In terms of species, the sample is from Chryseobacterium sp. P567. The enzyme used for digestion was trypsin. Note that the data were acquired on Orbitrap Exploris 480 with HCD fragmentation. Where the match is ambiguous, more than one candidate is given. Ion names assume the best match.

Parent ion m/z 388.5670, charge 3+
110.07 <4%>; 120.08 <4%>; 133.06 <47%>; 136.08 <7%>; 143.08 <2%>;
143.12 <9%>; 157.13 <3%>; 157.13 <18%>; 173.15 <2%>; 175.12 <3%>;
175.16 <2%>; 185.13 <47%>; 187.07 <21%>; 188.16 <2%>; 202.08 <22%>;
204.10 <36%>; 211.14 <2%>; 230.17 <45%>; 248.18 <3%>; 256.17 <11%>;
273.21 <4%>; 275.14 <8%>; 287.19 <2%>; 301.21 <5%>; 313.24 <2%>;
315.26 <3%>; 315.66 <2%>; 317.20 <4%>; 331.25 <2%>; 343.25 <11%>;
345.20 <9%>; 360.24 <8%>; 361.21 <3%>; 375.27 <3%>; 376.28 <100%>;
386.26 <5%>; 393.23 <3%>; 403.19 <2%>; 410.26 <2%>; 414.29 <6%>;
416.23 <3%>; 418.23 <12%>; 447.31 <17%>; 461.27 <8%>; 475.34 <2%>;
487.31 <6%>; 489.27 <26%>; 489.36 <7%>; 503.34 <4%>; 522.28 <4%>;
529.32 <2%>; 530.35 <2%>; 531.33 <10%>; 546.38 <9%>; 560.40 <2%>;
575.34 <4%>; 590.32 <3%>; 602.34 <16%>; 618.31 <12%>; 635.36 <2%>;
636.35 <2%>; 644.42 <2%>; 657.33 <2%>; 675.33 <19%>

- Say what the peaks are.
  376.28	y1
489.36	y2
546.38	y3
361.21	b1
418.23	b2
489.27	b3
618.31	b4
675.33	b5
657.33	b5-H2O
461.27	a3
590.32	a4
230.17	cleaved tag

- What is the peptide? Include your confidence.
  [TMT6plex]-MGAEGIK[TMT6plex]
Estimated probability: 0.98
Could also be: none close